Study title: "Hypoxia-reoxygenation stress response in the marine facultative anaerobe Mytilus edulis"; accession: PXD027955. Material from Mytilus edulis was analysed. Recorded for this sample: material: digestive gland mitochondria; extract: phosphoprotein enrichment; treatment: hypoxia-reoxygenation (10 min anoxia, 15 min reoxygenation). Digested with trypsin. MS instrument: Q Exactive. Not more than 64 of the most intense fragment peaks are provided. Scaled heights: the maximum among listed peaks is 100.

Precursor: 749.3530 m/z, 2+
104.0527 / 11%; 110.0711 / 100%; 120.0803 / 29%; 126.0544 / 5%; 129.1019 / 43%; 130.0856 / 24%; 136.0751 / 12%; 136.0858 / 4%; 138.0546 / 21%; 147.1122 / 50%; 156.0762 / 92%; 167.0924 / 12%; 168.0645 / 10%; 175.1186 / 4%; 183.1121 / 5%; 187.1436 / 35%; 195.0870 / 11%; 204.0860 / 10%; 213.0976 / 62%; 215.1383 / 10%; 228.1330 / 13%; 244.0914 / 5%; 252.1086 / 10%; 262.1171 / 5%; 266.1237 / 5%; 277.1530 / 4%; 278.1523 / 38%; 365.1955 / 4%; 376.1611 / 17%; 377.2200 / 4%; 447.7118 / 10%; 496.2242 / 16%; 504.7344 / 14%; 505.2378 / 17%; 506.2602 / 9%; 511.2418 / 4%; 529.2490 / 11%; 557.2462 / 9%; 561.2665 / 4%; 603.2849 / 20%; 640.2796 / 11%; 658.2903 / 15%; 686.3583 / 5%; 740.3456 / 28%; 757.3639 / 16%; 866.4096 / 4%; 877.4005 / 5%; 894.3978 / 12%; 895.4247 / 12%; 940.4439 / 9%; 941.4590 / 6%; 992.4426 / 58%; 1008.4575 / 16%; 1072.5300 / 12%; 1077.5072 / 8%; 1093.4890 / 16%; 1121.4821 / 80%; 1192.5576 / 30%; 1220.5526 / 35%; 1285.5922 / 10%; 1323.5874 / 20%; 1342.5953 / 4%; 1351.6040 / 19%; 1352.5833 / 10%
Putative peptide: LNSYRDQDEVMK 99%
Modified residues: none
Calculated mass: 1496.6929 Da
Protein: COL6A (MEDL_57093, A0A8S3UHC9)
Position in protein: 221-232
Order not shown by the fragments: L1-N2, S3-Q7
Fragment matches:
147.1122  y1
278.1523  y2
377.2200  y3
506.2602  y4
228.1330  b2
877.4005  b7
992.4426  b8
1121.4821  b9
1220.5526  b10
1351.6040  b11
129.1019  y1-H2O
130.0856  y1-NH3
603.2849  y5-H2O
1093.4890  a9
1192.5576  a10
1323.5874  a11
740.3456  prec-H2O(2+)
104.0527  Imm-M
136.0751  Imm-Y